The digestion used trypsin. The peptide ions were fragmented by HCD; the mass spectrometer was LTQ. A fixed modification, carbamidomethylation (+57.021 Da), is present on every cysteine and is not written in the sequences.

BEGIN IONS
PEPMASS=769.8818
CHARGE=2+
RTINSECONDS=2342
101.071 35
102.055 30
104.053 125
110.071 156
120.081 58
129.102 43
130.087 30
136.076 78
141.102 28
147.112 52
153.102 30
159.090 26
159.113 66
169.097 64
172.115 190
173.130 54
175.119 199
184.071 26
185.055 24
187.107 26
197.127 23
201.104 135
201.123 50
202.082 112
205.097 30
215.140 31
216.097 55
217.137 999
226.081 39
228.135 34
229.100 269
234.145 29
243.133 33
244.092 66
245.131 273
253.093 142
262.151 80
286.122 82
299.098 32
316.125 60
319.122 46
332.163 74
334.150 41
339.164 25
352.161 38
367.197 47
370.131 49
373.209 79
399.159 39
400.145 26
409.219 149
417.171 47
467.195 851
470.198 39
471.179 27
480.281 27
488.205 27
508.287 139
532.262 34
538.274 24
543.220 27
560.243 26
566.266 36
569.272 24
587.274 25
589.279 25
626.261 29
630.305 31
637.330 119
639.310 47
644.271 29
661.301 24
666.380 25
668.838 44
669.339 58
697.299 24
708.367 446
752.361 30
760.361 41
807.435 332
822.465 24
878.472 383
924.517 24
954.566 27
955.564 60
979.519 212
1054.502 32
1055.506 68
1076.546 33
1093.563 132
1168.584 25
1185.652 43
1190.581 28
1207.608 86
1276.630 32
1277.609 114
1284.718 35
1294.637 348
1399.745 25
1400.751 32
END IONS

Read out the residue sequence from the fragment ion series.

The 2+ precursor at m/z 769.8818 corresponds to a neutral mass of 1537.749 Da.

y ladder (C-terminus first), start = water + proton (19.018):
y1 175.119: +156.101 = R
y2 262.151: +87.032 = S
y3 409.219: +147.068 = F
y4 508.287: +99.068 = V
y5 637.330: +129.043 = E
y6 708.367: +71.037 = A
y7 807.435: +99.068 = V
y8 878.472: +71.037 = A
y9 979.519: +101.047 = T
y10 1093.563: +114.044 = N
y11 1207.608: +114.045 = N
y12 1294.637: +87.029 = S
From the last y ion to the whole peptide (MH+): 244.12 = a gap, perhaps F + P, or L/I + M

b-ion ladder, read starting at the N-terminus, from a single proton (1.007):
b2 245.131: +244.124 = a gap, perhaps F + P, or L/I + M
b3 332.163: +87.032 = S
b5 560.243: +228.080 = a gap, perhaps M + P, or N + N
b6 661.301: +101.058 = T
b ion 1277.609: +616.308 = a gap that this step does not resolve
Last b -> MH+ - H2O (whole peptide): 243.14 = a gap, perhaps D + K, or R + S

The steps fix {244.124}SNNTAVAEVFSR, where a mass stands for residues that they leave open.

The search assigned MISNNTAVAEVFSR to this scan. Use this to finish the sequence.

Gap 244.124 -> MI (244.125)
The peptide's calculated mass is 1537.756 Da.

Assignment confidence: confident
Peak identities: 217.137 -> a2; 708.367 -> y6; 878.472 -> y8; 1294.637 -> y12; 807.435 -> y7; 245.131 -> b2; 979.519 -> y9; 175.119 -> y1; 409.219 -> y3; 508.287 -> y4; 1093.563 -> y10; 104.053 -> imm(M); 637.330 -> y5; 1277.609 -> b12; 202.082 -> int. SN; 1207.608 -> y11; 262.151 -> y2; 332.163 -> b3; 316.125 -> int. SNN; 120.081 -> imm(F); 216.097 -> int. NT; 173.130 -> int. IS-CO; 201.123 -> int. IS; 417.171 -> int. SNNT; 639.310 -> y12-NH3++; 1276.630 -> y12-H2O; 102.055 -> imm(E); 644.271 -> b6-NH3; 1190.581 -> y11-NH3; 543.220 -> b5-NH3; 184.071 -> int. SN-H2O; 560.243 -> b5; 538.274 -> y10-H2O++; 661.301 -> b6